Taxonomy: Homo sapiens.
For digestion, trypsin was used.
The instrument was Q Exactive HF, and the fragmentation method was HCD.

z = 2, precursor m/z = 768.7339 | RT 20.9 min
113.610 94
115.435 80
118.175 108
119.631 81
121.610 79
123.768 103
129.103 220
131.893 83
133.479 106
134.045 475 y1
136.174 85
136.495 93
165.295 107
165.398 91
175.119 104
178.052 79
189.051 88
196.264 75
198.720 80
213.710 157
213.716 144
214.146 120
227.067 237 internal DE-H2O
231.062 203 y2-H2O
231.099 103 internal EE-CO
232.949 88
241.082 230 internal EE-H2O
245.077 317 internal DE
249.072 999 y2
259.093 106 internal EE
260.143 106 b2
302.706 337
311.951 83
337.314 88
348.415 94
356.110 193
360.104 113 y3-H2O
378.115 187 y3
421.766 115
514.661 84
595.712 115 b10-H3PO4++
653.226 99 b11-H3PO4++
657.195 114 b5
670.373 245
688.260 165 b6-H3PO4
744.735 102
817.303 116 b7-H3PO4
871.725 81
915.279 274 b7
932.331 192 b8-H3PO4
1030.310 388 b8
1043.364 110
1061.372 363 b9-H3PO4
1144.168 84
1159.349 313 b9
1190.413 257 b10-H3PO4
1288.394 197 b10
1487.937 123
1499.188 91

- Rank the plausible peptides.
  MKDS[Phospho]DEEDEEDD [0.98]

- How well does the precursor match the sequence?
  m/z (calc) = 768.7320; error = +2.5 ppm.

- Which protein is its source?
  Calcium-dependent secretion activator 1 (CADPS, Q9ULU8), residues 1342 to 1353.

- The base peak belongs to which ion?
  The ion y2 gives the peak at m/z 249.072; it corresponds to the last 2 residues (DD), charge 1+.

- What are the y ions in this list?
  y1, y2 and y3.